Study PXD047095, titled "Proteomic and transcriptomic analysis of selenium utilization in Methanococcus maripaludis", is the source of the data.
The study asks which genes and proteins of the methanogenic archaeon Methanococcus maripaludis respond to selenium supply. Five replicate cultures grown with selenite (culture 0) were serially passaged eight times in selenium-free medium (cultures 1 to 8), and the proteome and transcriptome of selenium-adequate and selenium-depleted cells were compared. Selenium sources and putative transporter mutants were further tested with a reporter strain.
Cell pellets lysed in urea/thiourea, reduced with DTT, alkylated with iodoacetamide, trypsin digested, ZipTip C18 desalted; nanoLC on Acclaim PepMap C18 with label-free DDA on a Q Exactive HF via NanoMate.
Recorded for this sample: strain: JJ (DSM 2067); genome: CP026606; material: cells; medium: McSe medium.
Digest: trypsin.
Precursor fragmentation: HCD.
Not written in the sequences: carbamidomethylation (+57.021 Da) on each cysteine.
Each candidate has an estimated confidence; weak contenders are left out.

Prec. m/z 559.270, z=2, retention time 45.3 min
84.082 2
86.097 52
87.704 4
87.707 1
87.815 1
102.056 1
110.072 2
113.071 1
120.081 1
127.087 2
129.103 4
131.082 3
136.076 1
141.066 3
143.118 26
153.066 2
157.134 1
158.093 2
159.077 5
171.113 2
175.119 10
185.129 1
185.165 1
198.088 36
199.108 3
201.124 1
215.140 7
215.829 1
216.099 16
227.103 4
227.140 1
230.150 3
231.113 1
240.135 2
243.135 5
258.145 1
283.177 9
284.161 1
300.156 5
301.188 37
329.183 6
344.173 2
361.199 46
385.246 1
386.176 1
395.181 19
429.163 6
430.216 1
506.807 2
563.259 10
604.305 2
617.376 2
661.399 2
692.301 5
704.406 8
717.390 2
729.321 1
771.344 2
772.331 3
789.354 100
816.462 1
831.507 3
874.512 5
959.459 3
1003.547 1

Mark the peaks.
175.119	y(1)+
361.199	y(2)+
563.259	y(4)+
692.301	y(5)+
789.354	y(6)+
395.181	y(6)++
959.459	y(8)+
159.077	b(2)+
216.099	b(3)+
329.183	b(4)+
158.093	y(1)-NH3+
344.173	y(2)-NH3+
771.344	y(6)-H2O+
772.331	y(6)-NH3+
386.176	y(6)-H2O++
141.066	b(2)-H2O+
198.088	b(3)-H2O+
131.082	a(2)+
301.188	a(4)+
143.118	int GI-CO
171.113	int GI
199.108	int PE-CO
227.103	int PE
240.135	int SGI-H2O
258.145	int SGI
429.163	int PESD
86.097	imm(L/I)
102.056	imm(E)

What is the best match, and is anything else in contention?
ASGIPESDWR (almost certain)

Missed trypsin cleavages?
No site was missed.

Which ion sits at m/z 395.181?
For m/z 395.181, the assignment is y(6)++: the last 6 residues (PESDWR), charge 2+.

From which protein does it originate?
Energy-converting hydrogenase A subunit O (HNP86_000264, A0A7J9NT42), residues 217 to 226 (not unique: other genes encoding it, 7).